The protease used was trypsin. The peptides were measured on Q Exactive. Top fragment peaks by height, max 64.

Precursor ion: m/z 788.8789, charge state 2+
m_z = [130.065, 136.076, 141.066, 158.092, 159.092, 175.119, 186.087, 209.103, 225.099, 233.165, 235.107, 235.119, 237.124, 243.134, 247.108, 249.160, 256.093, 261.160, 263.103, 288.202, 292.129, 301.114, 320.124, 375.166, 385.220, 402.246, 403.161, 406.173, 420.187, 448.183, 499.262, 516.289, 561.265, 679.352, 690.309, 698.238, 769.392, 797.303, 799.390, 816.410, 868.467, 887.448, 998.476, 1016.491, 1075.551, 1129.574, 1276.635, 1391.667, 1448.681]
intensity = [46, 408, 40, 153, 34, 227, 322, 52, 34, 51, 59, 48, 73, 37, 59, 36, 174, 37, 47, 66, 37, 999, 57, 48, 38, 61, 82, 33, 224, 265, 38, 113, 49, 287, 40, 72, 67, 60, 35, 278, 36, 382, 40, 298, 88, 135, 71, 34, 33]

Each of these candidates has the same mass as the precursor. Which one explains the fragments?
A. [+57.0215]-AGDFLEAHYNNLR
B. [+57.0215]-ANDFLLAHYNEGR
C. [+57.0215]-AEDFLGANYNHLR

Answer: A ([+57.0215]-AGDFLEAHYNNLR). How many b and y ions match? 17 for A, 2 for B and 6 for C.

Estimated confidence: fairly confident
Fragment ions: immonium Y (136.076) | a2 (158.092) | y1 (175.119) | b2 (186.087) | int AH (209.103) | int FL-CO (233.165) | int DF-CO (235.107) | int LE (243.134) | int FL (261.160) | int DF (263.103) | y2 (288.202) | b3 (301.114) | int GDF (320.124) | y3-NH3 (385.220) | y3 (402.246) | a4 (420.187) | b4 (448.183) | y4-NH3 (499.262) | y4 (516.289) | b5 (561.265) | y5 (679.352) | b6 (690.309) | y6-NH3 (799.390) | y6 (816.410) | y7 (887.448) | y8-H2O (998.476) | y8 (1016.491) | y9 (1129.574) | y10 (1276.635) | y11 (1391.667) | y12 (1448.681)